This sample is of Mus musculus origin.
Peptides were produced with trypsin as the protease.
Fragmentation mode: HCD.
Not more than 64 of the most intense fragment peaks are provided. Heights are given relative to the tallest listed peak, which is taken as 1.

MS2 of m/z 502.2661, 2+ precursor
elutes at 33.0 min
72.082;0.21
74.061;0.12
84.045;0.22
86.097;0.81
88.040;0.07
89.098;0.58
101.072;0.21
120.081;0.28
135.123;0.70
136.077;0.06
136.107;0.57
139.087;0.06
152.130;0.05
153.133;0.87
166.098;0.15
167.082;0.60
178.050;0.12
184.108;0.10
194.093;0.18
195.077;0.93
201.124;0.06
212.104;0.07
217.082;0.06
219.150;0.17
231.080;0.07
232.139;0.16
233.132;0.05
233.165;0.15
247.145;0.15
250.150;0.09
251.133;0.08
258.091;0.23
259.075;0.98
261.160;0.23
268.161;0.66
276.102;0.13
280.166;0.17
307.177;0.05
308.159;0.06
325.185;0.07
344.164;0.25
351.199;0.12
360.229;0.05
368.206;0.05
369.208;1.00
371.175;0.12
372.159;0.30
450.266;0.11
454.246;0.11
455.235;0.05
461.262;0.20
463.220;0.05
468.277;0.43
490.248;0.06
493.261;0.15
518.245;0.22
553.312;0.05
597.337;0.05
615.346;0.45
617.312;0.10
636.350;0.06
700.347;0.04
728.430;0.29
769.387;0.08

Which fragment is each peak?
153.13: y(1) +K[Label:13C(6)]; 268.16: y(2) +D; 369.21: y(3) +T; 468.28: y(4) +V; 615.35: y(5) +F; 728.43: y(6) +I; 276.10: b(2) +QM[Oxidation]; 135.12: y(1)-H2O; 136.11: y(1)-NH3; 250.15: y(2)-H2O; 251.13: y(2)-NH3; 351.20: y(3)-H2O; 450.27: y(4)-H2O; 597.34: y(5)-H2O; 212.10: b(2)-CH4SO; 258.09: b(2)-H2O; 259.08: b(2)-NH3; 325.19: b(3)-CH4SO; 371.18: b(3)-H2O; 372.16: b(3)-NH3; 518.25: b(4)-H2O; 617.31: b(5)-H2O; 101.07: a(1); 493.26: precursor-H2O²⁺; 201.12: internal VT; 217.08: internal TD; 219.15: internal FV-CO; 233.17: internal IF-CO; 247.15: internal FV; 261.16: internal IF; 360.23: internal IFV; 463.22: internal FVTD; 72.08: Imm-V; 74.06: Imm-T; 84.05: Imm-Q-NH3; 86.10: Imm-L/I; 88.04: Imm-D; 120.08: Imm-F

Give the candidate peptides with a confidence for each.
1) QM[Oxidation]IFVTDK[Label:13C(6)], 99%

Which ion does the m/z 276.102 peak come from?
What appears at m/z 276.102 is b(2), namely the first 2 residues (QM), charge 1+.

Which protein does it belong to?
Zymogen granule membrane protein 16 (Zg16, Q8K0C5), residues 107 to 114.

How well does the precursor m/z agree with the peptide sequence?
The calculated m/z is 502.2649, so the error is +2.5 ppm.